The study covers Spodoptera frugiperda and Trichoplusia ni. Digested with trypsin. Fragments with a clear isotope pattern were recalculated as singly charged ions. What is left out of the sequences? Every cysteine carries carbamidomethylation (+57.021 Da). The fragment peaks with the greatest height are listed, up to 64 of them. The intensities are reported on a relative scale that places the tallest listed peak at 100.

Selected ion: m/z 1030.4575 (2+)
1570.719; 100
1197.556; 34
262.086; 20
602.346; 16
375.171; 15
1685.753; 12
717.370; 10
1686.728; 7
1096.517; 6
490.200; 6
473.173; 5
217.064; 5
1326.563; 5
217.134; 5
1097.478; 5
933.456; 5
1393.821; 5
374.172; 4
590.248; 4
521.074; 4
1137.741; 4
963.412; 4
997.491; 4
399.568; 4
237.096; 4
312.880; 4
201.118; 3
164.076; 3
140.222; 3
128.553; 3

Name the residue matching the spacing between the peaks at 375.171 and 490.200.
Taking the difference yields 115.029, in agreement with aspartate (D), residue mass 115.027.

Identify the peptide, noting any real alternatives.
M(ox)NLDPFETYTDDQIWR [very high]

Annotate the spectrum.
602.346  y4
717.370  y5
933.456  y7
1096.517  y8
1197.556  y9
1570.719  y12
1685.753  y13
262.086  b2
375.171  b3
490.200  b4
473.173  b4-NH3
374.172  int PFE

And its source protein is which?
ABC-type glutathione-S-conjugate transporter (LOC113497342, A0A7E5VWF3, Trichoplusia ni), residues 1375 to 1390; number of other genes with the same peptide: 2.